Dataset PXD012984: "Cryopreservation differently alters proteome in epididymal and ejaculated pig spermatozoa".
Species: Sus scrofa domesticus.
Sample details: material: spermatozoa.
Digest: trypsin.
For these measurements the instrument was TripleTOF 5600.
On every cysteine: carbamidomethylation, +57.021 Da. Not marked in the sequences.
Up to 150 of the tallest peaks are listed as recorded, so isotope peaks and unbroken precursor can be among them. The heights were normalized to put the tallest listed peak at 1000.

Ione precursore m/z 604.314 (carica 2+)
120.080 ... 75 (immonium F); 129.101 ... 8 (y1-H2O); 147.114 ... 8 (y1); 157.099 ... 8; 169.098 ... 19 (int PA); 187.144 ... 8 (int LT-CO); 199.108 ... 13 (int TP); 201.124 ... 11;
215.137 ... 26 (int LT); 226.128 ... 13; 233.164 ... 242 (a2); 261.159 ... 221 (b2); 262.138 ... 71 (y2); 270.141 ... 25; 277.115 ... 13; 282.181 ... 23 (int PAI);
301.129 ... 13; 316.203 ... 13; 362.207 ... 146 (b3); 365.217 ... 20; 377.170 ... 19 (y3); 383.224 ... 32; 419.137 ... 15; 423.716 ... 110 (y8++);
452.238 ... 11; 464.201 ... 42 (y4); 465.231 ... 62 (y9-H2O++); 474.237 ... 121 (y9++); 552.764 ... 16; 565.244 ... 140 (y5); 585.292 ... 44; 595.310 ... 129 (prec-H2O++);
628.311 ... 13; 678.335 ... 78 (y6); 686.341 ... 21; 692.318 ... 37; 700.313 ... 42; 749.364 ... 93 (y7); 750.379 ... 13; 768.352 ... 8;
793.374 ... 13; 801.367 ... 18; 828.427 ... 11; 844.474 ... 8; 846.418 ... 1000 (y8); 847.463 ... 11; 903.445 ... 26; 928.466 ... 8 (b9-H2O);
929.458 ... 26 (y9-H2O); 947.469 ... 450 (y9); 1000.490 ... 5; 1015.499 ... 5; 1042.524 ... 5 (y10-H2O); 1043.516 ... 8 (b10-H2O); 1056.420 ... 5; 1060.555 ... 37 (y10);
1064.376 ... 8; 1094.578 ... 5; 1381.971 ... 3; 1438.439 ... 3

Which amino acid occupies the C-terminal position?
K = lysine.

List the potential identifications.
FLTPAITSDDK
Conf.: 99%